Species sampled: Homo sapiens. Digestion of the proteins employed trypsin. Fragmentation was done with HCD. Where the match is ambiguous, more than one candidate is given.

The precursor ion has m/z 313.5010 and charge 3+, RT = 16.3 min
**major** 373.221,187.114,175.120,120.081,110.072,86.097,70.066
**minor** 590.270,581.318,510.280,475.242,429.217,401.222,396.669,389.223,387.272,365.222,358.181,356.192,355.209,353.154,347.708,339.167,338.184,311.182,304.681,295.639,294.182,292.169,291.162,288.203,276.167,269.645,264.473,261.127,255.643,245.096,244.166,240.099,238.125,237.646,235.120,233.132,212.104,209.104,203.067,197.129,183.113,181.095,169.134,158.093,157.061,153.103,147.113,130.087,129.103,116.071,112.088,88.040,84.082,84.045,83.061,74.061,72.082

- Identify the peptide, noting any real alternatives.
  * PM[Oxidation]LAHPTR, 99%

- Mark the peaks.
  175.12 y1 +R
276.17 y2 +T
373.22 y3 +P
187.11 y3++
510.28 y4 +H
255.64 y4++
581.32 y5 +A
291.16 y5++
347.71 y6++ +L
245.10 b2 +PM[Oxidation]
358.18 b3 +L
429.22 b4 +A
158.09 y1-NH3
355.21 y3-H2O
356.19 y3-NH3
294.18 b3-CH4SO
365.22 b4-CH4SO
401.22 a4
292.17 prec-CH4SO+++
209.10 internal AH
233.13 internal M[Oxidation]L-CO
235.12 internal HP
261.13 internal M[Oxidation]L
70.07 imm. P
74.06 imm. T
86.10 imm. L/I
110.07 imm. H
112.09 imm. R-NH3